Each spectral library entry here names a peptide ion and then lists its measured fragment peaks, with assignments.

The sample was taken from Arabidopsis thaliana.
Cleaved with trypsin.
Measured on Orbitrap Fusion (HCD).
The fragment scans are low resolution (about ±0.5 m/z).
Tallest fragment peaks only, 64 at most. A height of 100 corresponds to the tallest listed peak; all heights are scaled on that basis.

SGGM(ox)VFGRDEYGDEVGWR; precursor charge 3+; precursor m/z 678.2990
202.12 9 b3
203.15 4
205.27 5
211.92 6
257.24 7
288.25 5
299.91 4
310.09 7
331.18 5 b4-H2O
335.70 5
349.20 18 b4
363.35 6
384.23 4
418.31 12 y3
420.18 8 a5
430.18 6 b5-H2O
452.17 5
476.36 5
505.16 5
510.15 5
517.32 8 y4
518.30 10
576.34 4
577.30 4
588.36 5
594.06 17
595.19 8
609.04 15
628.23 8
628.94 9
641.02 4
646.32 12 y5
656.98 6
657.71 10
658.54 20
681.16 8
694.83 7
720.27 58 y12++
762.09 7
793.63 100 y13++
794.42 32
801.71 5
818.39 16 y7
819.45 12
821.28 7
823.80 4
825.07 5
843.11 47 y14++
843.90 13
844.32 6
847.93 4
849.01 7
878.85 5
913.26 15
916.37 5 y15++
923.44 5 b9
936.87 6
940.23 5
942.04 10
944.89 4 y16++
945.48 11
1110.50 4 y9
1211.62 7
1227.58 4
Conf.: near certain, 99%

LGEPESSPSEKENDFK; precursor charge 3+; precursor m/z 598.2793
209.10 7
227.07 34
294.21 58 y2
295.10 11
296.03 9
300.40 14 b3
314.16 14
373.29 6
383.11 7
401.17 14
408.46 8
413.11 6
487.16 8
492.86 9
498.69 17
499.21 26
523.10 11 y4
547.31 28 y9++
580.98 9
589.56 7
590.62 15 y10++
591.31 8
592.04 11
600.81 11
601.72 17
616.82 7
634.28 27 y11++ or y5-H2O
634.87 10
635.27 13
689.82 24 y12-H2O++
690.82 9
698.81 21 y12++
699.58 7
711.71 7
729.47 10
738.40 19 y13-H2O++
745.21 8
747.28 90
747.82 100 y13++
748.41 62
748.94 7
749.60 8
780.36 8 y6
800.48 7
801.45 8
803.19 9
813.40 6
840.32 16 y15++
841.10 28
887.35 6
909.26 6 y7
910.39 6
1076.31 6
1093.46 33 y9
1094.31 14 y9 iso1
1094.82 15
1095.51 13
1180.73 10 y10
1181.71 6 y10 iso1
1200.56 10
1201.56 12
1267.56 20 y11
1268.64 10 y11 iso1
1269.37 7
Conf.: near certain, 99%

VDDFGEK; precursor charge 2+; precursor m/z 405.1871
201.10 6
205.05 8
215.11 20 b2
217.07 4
223.18 9
231.00 8
232.14 7
235.11 15
240.09 11
248.12 4
251.17 4
253.07 5
256.14 4
258.13 27 y2-H2O
259.08 6
263.05 8
263.97 5
264.83 10
269.95 4
276.18 19 y2
278.65 4
287.34 4
289.76 4
313.37 6
315.21 7 y3-H2O
320.18 11
321.12 6
330.04 10 b3
333.17 49 y3
334.20 16
348.13 4
349.08 5
378.35 12
387.15 4
395.94 5
417.18 7
418.17 8
419.40 8
420.36 5
435.18 16
452.24 4
462.19 7
477.63 4
478.31 5
480.27 83 y4
481.31 19 y4 iso1
482.29 4
507.31 5
508.30 5
518.37 5
527.27 5
528.30 5
564.28 5
578.18 6
595.29 49 y5
596.20 28
597.06 4
610.25 6
641.31 5
692.30 10 y6-H2O
693.20 11
697.29 19
710.35 100 y6
711.43 57 y6 iso1
Conf.: near certain, 99%

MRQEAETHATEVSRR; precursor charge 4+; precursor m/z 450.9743
201.11 8
203.91 12
209.35 14
225.05 16
235.06 15
240.75 9
252.98 46
259.17 30
288.19 9 b2
303.22 9
308.64 12
319.30 42 y8+++
320.27 16
321.67 9
332.84 13
340.29 12
346.68 9
352.11 21
352.63 13
353.11 19
361.44 10
374.41 28
401.29 13
402.06 24
409.73 100 y7++
410.23 56
416.42 10
418.48 28
421.84 12
434.95 12
442.10 17
443.32 10
446.91 16
475.11 10
478.33 58 y8++
483.10 20
500.17 10
519.26 17
528.65 30 y9++
529.61 19
545.27 23 b4
549.22 25
550.27 18
551.00 11
557.38 13
558.38 11
569.23 12
599.13 8
616.33 25 b5
628.70 9
629.32 14 y5-NH3 or y11++
644.53 11
648.22 20
649.37 20
650.13 10
717.39 14
728.34 9 b6-NH3
745.28 41 b6
759.61 9
801.34 9
818.38 20 y7
828.34 16
846.35 13 b7
847.29 9 b7 iso1
Conf.: near certain, 99%

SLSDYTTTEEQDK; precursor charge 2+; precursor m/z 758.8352
201.08 61 b2
202.04 11
203.05 15
244.17 10 y2-H2O
262.14 14 y2
270.16 7 b3-H2O
288.22 10 b3
316.18 8
319.18 7
320.12 6
366.20 10 y6-H2O++
372.17 11 y3-H2O
373.20 11
385.11 12 b4-H2O
390.21 13 y3
403.26 15 b4
416.26 7
435.35 6
449.17 6
501.20 11 y4-H2O
502.22 10
519.28 30 y4
520.11 11 y4 iso1
521.08 9
538.24 9 a5
548.12 7 b5-H2O
549.05 9
618.99 6
631.27 8 y5-NH3
631.91 9
640.72 8
648.22 22 y5
649.47 11
650.32 9
667.32 6 b6
668.22 6
702.76 6
704.37 6
705.27 7
731.09 9
740.22 10
741.28 7
749.38 54 y6
750.26 27 y6 iso1
805.30 7
830.42 7
832.26 10
850.41 74 y7
851.39 30
915.44 8
917.41 14
929.54 7
933.38 6 y8-H2O
951.46 100 y8
952.66 46
988.48 17
1114.50 44 y9
1115.43 29 y9 iso1
1229.53 24 y10
1230.66 22 y10 iso1
1298.53 8 y11-H2O
1299.51 9 y11-NH3
1316.54 80 y11
1317.62 60 y11 iso1
Conf.: near certain, 99%

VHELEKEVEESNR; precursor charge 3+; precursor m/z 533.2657
209.04 14
215.14 9
220.01 22
237.14 37 b2
238.17 11
241.13 7
258.15 10
259.14 48
267.07 12
341.13 8
359.21 20
366.20 16 b3
371.02 8
372.19 11
376.18 14 y3
383.73 14
416.85 7
424.43 8 b7-H2O++
433.67 15
453.29 7
479.35 9 b4
485.60 45
486.15 24
487.14 9
491.71 12
500.38 80 y12+++
501.14 21
505.23 23 y4
506.28 13
515.28 15
516.35 46
517.20 9
530.80 10
531.27 10
560.23 20 y9++
561.75 7
592.25 11
595.32 11
608.20 12
613.00 10
616.16 9
617.40 10
630.80 16
634.30 52 y5
635.16 24 y5 iso1
636.10 9
649.85 13
672.74 37
679.31 100
680.04 44
681.23 26
681.81 25 y11++
682.45 16
712.32 9 b12++
728.20 11
733.42 28 y6
734.38 8 y6 iso1
749.86 14 y12++
750.39 9
862.38 25 y7
863.51 13 y7 iso1
864.36 8
865.46 10 b7
1052.54 8
Conf.: near certain, 99%